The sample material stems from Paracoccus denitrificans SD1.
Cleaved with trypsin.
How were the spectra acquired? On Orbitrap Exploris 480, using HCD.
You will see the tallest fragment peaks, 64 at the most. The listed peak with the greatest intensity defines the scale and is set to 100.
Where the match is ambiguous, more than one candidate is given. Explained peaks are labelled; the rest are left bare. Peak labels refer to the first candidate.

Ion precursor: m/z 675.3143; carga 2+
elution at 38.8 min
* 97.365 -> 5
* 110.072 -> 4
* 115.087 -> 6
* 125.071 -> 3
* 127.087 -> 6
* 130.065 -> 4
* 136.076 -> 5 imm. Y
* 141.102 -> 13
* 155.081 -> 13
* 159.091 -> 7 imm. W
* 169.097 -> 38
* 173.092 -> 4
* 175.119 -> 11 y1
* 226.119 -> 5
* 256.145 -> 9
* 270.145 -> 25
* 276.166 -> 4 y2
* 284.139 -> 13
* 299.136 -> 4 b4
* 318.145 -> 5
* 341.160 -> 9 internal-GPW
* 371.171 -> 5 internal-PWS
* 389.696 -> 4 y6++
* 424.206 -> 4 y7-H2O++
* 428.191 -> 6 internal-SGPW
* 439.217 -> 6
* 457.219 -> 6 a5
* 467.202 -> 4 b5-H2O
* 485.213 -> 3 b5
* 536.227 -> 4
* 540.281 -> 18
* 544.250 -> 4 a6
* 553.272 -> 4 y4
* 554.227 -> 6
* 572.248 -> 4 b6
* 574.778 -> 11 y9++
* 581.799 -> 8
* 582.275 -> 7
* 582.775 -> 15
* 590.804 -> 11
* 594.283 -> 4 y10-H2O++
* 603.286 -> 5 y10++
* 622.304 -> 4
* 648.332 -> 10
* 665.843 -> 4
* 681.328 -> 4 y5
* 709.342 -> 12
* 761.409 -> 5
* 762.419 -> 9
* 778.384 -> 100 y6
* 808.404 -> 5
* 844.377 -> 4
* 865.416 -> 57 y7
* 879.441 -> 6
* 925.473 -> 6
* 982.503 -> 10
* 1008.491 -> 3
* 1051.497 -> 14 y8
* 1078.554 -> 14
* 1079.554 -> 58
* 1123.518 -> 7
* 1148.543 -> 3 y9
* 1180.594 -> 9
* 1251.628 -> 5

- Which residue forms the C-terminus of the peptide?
  R = arginine.

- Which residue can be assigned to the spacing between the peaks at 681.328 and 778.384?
  Difference 97.056, in line with proline (P) (residue mass 97.053).

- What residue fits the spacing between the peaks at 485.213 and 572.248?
  The interval measures 87.035 and matches serine (S), residue mass 87.032.

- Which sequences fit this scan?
  GSGPWSPQNYTR - secure

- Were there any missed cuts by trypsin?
  Count: 0.